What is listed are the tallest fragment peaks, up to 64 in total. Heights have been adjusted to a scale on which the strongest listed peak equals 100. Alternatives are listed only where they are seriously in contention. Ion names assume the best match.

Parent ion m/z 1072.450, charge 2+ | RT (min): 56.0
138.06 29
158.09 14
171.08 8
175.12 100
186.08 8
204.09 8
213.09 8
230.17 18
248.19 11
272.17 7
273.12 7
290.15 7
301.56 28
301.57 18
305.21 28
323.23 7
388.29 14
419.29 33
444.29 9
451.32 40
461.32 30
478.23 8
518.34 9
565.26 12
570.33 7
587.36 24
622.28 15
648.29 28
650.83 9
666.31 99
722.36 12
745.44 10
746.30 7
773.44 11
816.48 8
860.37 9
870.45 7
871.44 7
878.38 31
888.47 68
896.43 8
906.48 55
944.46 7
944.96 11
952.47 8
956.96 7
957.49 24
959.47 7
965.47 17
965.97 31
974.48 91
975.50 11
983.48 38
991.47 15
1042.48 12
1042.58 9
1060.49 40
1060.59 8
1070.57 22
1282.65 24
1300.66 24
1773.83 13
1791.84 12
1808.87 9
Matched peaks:
158.09,y1-NH3
175.12,y1
273.12,y2-NH3
290.15,y2
305.21,whole tag
461.32,b1
478.23,y4
518.34,b2
565.26,y5
587.36,b3-H3PO4
648.29,y6-H2O
666.31,y6
773.44,b4-H3PO4
860.37,y8-H2O
878.38,y8
888.47,b5-H3PO4
991.47,y9
1060.49,y10-H3PO4
Sequence: (tmtpro)-RGS(ph)WDS(ph)LPDTSSTDR [medium]; (tmtpro)-RGS(ph)WDSLPDT(ph)SSTDR [very low]
The fragments leave the site open.
Precursor neutral mass: 2142.885 Da

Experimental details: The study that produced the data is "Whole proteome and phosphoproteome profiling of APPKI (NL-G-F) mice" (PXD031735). Taxonomy: Mus musculus. The sample: material: brain. Protease for the digest: trypsin. The measurements used Q Exactive HF as the mass spectrometer and HCD for fragmentation.